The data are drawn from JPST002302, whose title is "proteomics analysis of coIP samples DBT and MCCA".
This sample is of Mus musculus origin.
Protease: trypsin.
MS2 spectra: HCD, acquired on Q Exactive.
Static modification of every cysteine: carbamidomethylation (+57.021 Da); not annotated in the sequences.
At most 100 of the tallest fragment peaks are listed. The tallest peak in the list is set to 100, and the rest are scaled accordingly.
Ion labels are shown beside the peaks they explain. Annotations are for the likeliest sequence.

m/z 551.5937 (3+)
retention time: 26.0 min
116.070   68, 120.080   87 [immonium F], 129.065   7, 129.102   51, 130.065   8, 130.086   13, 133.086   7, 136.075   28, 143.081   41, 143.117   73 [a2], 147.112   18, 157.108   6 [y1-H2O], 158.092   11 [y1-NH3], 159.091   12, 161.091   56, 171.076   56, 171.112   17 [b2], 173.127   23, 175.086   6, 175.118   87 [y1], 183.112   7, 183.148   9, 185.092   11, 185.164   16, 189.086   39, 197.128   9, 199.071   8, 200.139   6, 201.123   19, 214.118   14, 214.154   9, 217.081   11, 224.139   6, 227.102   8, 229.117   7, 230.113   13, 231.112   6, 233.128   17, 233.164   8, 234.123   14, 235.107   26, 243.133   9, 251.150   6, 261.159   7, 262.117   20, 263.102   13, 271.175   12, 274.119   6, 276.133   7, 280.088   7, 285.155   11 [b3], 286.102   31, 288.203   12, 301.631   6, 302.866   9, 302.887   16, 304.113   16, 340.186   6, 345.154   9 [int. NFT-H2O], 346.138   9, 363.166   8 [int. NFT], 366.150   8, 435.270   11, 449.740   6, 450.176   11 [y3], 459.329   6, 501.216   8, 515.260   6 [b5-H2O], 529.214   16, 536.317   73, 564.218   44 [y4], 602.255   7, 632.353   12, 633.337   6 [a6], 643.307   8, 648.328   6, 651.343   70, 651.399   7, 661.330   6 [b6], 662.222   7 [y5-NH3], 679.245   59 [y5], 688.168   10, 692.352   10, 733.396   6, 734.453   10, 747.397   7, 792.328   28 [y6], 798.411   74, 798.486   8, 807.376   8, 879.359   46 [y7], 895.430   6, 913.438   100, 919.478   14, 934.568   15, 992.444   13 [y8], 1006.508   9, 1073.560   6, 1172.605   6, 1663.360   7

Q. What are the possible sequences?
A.
* GINFTQLSIDNCDR - 99%